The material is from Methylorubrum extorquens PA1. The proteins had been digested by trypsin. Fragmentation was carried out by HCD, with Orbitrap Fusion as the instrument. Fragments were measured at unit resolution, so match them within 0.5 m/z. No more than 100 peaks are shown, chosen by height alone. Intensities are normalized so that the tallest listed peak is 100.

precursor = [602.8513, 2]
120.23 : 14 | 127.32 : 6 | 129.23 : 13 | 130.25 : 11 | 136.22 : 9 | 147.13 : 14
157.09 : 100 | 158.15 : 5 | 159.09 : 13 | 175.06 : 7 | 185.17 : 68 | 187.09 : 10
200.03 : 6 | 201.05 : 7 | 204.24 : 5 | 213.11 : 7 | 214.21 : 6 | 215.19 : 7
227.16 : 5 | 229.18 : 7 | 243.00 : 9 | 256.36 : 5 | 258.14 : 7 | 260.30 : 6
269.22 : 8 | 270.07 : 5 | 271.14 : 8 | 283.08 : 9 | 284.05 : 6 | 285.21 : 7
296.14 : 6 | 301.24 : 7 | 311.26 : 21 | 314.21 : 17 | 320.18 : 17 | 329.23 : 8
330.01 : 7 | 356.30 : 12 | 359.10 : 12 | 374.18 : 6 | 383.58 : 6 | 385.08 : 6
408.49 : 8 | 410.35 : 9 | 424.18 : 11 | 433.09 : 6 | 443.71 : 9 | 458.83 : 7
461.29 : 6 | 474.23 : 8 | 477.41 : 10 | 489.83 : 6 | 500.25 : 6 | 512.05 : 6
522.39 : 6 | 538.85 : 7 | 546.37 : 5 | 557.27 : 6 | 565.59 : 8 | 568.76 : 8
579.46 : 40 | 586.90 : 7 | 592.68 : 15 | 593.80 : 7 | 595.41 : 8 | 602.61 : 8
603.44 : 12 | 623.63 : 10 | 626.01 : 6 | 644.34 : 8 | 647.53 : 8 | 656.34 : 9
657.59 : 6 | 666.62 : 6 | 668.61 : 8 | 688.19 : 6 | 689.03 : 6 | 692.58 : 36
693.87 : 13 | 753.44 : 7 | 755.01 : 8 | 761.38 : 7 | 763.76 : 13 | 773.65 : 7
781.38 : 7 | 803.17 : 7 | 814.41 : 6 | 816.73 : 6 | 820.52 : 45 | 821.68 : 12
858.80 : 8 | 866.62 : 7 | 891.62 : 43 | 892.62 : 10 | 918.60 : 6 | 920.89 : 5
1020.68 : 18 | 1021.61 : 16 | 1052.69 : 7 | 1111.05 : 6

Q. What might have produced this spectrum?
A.
1) ALEAGALGYVLK (99%)

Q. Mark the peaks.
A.
y1-H2O: 129.23
Y immonium: 136.22
y1: 147.13
a2: 157.09
b2: 185.17
y2: 260.30
b3-H2O: 296.14
b3: 314.21
b5-H2O: 424.18
y4: 522.39
y5: 579.46
y6: 692.58
y8: 820.52
y8 isotope: 821.68
y9: 891.62
y9 isotope: 892.62
y10: 1020.68

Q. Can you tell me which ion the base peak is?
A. The peak at m/z 157.09 belongs to a2, i.e. the first 2 residues (AL), charge 1+, minus CO.

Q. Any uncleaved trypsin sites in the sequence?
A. The peptide contains none.

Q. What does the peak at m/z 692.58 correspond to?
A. That's y6 at m/z 692.58, in other words the last 6 residues (LGYVLK), charge 1+.